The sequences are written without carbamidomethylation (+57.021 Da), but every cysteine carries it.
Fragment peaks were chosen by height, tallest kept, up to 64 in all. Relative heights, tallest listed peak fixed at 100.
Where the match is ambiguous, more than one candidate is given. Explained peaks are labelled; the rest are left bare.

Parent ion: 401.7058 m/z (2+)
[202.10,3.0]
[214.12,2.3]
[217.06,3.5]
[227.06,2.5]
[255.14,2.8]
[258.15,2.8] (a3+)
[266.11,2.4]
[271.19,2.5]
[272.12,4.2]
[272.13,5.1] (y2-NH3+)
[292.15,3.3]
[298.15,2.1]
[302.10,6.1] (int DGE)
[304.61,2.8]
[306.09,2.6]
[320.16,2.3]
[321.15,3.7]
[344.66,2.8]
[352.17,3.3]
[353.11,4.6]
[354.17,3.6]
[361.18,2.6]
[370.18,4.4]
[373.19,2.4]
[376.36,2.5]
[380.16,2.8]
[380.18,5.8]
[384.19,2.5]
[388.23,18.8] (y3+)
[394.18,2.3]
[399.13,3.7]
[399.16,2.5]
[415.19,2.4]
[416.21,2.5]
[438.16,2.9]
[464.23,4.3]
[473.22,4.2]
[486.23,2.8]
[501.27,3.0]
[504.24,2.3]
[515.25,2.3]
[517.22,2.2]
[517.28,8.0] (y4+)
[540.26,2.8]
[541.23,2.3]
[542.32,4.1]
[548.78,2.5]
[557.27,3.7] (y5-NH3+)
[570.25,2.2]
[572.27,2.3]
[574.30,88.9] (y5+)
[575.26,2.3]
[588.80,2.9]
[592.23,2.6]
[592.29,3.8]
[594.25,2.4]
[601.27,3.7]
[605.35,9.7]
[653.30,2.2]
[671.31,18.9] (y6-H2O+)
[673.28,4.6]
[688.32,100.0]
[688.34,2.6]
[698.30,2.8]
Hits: {"LDGEVNR": "probable"}
Mods: none
Formula: C32H55N11O13
Calculated monoisotopic mass: 801.3981 Da
Intensity explained: 36%
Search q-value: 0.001
Source protein: Cobalt-zinc-cadmium resistance protein czcB (CCNA_02472, A0A0H3CAR0)
Protein positions: 100-106
Species: Caulobacter vibrioides

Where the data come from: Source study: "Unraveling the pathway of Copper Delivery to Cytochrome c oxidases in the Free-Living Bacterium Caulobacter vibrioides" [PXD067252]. Sample species: Caulobacter vibrioides NA1000. The protease here was trypsin. Measurements were performed with timsTOF Pro as the instrument.